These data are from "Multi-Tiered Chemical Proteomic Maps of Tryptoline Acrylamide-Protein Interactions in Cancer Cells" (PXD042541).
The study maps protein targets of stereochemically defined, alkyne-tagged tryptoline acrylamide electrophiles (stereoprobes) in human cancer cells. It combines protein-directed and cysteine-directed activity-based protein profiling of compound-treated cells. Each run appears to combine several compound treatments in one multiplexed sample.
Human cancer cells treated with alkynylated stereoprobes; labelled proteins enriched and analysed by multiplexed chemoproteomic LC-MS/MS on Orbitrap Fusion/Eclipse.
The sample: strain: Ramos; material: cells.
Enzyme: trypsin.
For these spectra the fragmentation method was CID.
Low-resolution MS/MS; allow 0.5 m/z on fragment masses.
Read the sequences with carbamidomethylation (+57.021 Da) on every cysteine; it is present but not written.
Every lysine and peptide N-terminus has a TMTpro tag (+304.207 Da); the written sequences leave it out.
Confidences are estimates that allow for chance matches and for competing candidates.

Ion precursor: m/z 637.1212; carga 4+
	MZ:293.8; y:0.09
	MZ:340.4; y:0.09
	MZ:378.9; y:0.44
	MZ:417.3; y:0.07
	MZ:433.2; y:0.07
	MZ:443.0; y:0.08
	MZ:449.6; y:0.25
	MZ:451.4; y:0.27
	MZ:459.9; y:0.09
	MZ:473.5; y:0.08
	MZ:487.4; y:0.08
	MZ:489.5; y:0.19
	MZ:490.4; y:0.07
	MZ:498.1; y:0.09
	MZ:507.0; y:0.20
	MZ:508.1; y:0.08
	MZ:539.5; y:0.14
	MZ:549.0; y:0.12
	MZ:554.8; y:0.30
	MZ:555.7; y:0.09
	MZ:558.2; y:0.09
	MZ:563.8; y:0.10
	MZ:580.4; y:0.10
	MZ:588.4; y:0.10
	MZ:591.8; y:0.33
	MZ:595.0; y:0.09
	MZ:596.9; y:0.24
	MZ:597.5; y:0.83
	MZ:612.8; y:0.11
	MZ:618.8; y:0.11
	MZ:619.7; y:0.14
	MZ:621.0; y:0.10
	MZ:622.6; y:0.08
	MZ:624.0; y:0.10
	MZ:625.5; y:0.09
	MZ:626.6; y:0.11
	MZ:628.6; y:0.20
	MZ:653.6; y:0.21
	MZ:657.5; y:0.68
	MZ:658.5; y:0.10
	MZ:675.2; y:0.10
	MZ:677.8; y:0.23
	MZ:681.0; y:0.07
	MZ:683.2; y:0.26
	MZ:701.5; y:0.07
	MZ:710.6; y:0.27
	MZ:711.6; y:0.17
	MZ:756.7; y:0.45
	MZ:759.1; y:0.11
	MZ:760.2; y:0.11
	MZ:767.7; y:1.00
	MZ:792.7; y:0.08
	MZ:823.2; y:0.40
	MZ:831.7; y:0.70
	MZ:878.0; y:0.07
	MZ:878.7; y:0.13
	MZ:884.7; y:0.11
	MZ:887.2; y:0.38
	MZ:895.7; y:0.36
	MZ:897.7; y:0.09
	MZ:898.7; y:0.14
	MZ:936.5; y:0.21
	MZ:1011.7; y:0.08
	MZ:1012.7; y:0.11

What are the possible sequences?
ALPAVQQNNLDEDLIRK (confidence 99%)

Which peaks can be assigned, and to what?
m/z 417.3: y4++
m/z 451.4: y1
m/z 489.5: b2
m/z 490.4: b2 isotope
m/z 539.5: y6++
m/z 554.8: y11+++ or b8-H2O++
m/z 621.0: b9++
m/z 653.6: y8++
m/z 657.5: b4
m/z 658.5: b4 isotope
m/z 677.8: b10++
m/z 701.5: y9-H2O++
m/z 710.6: y9++
m/z 756.7: b5
m/z 767.7: y10++
m/z 831.7: y11++
m/z 884.7: b6
m/z 895.7: y12++
m/z 1012.7: b7

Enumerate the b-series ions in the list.
b2, b4, b5, b6, b7, b9 and b10.

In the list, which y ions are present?
y1, y4, y6, y8, y9, y10, y11 and y12.